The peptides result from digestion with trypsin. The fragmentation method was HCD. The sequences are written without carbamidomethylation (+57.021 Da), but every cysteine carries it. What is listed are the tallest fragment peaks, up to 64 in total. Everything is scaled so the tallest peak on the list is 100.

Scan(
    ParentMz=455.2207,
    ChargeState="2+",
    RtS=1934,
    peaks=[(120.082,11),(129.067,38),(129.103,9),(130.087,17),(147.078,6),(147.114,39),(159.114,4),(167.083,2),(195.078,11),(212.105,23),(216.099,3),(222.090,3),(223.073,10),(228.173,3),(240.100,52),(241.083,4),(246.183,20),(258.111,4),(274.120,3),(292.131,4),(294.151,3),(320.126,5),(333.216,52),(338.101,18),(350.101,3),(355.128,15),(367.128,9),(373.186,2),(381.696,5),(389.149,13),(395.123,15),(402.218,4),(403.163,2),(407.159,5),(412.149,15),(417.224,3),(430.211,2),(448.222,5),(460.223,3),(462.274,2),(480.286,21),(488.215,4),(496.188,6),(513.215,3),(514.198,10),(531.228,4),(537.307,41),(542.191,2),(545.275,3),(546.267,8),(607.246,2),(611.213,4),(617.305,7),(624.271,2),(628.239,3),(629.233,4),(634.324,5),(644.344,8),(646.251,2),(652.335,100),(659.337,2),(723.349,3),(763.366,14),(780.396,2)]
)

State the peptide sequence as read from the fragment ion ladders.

Taking the precursor at m/z 455.2207 with its charge of 2+, we get a neutral mass of 908.427 Da.

Series: y; read from: C-terminus; start: water plus a proton (19.018):
y1 147.114: +128.096 = K
y2 246.183: +99.069 = V
y3 333.216: +87.033 = S
y4 480.286: +147.070 = F
y5 537.307: +57.021 = G
y6 652.335: +115.028 = maybe D
y7 780.396: +128.061 = Q
What is left from the last y ion to MH+: 129.04 = E

Partial sequence: EQ(115.028 Da)GFSVK.

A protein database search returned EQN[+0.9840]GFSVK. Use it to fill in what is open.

115.028 Da is N[+0.9840], whose residues add up to 115.027.
Peptide mass: 908.424 Da (calculated).

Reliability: confident
Annotated peaks:
m/z 120.082: imm. F
m/z 129.103: y1-H2O
m/z 130.087: y1-NH3
m/z 147.114: y1
m/z 228.173: y2-H2O
m/z 240.100: b2-H2O
m/z 241.083: b2-NH3
m/z 246.183: y2
m/z 258.111: b2
m/z 274.120: internal GFS-H2O
m/z 292.131: internal GFS
m/z 320.126: internal N[+0.9840]GF
m/z 333.216: y3
m/z 355.128: b3-H2O
m/z 381.696: y7-H2O²⁺
m/z 407.159: internal N[+0.9840]GFS
m/z 412.149: b4-H2O
m/z 462.274: y4-H2O
m/z 480.286: y4
m/z 537.307: y5
m/z 634.324: y6-H2O
m/z 646.251: b6-H2O
m/z 652.335: y6
m/z 763.366: y7-NH3
m/z 780.396: y7